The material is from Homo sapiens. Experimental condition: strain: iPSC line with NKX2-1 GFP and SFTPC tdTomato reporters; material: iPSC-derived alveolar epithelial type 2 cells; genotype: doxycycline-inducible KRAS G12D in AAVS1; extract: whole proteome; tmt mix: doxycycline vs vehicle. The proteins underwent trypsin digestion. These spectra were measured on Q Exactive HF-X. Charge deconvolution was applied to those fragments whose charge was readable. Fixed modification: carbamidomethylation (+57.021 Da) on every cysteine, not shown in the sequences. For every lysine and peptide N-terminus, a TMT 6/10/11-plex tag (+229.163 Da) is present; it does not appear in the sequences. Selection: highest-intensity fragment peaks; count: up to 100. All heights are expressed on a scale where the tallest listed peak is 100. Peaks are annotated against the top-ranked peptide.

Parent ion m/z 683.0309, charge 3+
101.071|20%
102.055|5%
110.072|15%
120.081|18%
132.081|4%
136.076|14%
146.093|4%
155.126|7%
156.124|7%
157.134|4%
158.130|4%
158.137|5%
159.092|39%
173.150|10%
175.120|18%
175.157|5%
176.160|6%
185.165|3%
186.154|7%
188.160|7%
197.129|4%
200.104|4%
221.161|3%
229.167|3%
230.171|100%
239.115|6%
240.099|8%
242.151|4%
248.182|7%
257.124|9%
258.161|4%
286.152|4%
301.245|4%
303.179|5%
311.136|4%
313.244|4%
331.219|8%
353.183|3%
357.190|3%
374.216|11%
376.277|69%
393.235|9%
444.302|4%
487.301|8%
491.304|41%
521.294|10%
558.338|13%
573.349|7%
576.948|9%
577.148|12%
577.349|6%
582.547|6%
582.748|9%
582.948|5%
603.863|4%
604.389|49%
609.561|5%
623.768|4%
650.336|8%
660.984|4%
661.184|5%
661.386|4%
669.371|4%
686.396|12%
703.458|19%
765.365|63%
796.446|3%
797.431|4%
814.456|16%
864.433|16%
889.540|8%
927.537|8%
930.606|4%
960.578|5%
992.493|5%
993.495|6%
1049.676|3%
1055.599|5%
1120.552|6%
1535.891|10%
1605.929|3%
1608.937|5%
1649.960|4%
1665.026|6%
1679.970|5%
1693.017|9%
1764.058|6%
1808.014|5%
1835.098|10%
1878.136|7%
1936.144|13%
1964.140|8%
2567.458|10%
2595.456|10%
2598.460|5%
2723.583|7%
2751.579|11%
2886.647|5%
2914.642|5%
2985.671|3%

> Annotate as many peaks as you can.
175.120 (y1 +R), 303.179 (y2 +Q), 374.216 (y3 +A), 487.301 (y4 +L), 558.338 (y5 +A), 686.396 (y6 +Q), 814.456 (y7 +Q), 927.537 (y8 +L), 1055.599 (y9 +Q), 393.235 (b1 +Y), 521.294 (b2 +Q), 650.336 (b3 +E), 765.365 (b4 +D), 864.433 (b5 +V), 992.493 (b6 +Q), 1120.552 (b7 +Q), 286.152 (y2-17), 357.190 (y3-17), 669.371 (y6-17), 797.431 (y7-17), 101.071 (imm. Q), 102.055 (imm. E), 136.076 (imm. Y), 230.171 (whole tag), 993.495 (b6 M+1)

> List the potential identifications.
YQEDVQQLQQALAQR
Confidence in the match: very strong